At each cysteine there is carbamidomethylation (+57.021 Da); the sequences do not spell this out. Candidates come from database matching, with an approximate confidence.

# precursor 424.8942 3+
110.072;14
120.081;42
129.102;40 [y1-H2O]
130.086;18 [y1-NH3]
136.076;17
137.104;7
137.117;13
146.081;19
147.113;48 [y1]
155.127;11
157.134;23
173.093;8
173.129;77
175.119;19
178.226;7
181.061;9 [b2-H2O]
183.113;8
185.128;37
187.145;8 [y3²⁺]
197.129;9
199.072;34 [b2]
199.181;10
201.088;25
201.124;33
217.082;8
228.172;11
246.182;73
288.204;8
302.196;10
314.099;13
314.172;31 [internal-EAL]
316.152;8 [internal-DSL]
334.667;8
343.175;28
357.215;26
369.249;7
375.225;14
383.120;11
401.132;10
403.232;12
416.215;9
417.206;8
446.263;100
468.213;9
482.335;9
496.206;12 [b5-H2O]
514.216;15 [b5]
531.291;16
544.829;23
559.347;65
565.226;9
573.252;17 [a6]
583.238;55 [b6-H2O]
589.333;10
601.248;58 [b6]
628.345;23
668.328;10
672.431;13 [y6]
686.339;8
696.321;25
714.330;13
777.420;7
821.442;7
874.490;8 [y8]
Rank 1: [+26.0157]-GDSLDSVEALIK [45%]; [+26.0157]-GDSLDSVEALLK [45%]
Neutral mass: 1271.661 Da

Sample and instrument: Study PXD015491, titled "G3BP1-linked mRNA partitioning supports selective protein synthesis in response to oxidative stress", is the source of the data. The sample comes from Homo sapiens. Experimental condition: strain: PC-3; material: cells; extract: streptavidin pull-down of APEX-biotinylated proteins; silac mix: light empty-vector APEX control and heavy APEX-G3BP1. Protein cleavage by trypsin. Spectra from Orbitrap Fusion Lumos, fragmentation method HCD.